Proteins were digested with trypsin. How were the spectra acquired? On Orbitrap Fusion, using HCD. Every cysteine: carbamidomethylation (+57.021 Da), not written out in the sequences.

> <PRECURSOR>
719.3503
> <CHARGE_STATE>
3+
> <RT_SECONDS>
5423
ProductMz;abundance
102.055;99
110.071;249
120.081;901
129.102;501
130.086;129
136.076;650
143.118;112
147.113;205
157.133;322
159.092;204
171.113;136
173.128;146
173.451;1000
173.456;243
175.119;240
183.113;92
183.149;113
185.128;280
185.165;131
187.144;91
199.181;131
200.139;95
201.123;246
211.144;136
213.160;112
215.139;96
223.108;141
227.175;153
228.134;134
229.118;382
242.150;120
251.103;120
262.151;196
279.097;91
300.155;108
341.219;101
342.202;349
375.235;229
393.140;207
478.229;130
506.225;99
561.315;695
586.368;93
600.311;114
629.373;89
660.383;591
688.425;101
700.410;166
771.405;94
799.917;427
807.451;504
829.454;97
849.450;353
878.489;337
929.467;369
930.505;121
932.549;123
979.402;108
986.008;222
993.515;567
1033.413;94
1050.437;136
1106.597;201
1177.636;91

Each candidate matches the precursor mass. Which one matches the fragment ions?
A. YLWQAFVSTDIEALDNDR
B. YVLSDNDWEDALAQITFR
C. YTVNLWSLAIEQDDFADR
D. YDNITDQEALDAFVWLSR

Chosen: D (YDNITDQEALDAFVWLSR). Match counts for b and y ions: 1 for A, 1 for B, 2 for C and 15 for D.

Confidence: secure
Annotation:
102.055,Imm-E
120.081,Imm-F
136.076,Imm-Y
157.133,internal-AL-CO
159.092,Imm-W
173.128,internal-LS-CO
175.119,y1+
183.113,internal-LS-H2O
185.128,internal-AL
187.144,internal-IT-CO
200.139,internal-NI-CO
201.123,internal-LS
215.139,internal-IT
228.134,internal-NI
229.118,internal-LD
251.103,a2+
262.151,y2+
279.097,b2+
300.155,internal-ALD
375.235,y3+
393.140,b3+
478.229,a4+
506.225,b4+
561.315,y4+
660.383,y5+
807.451,y6+
878.489,y7+
979.402,b8+
993.515,y8+
1033.413,b9-NH3+
1050.437,b9+
1106.597,y9+
1177.636,y10+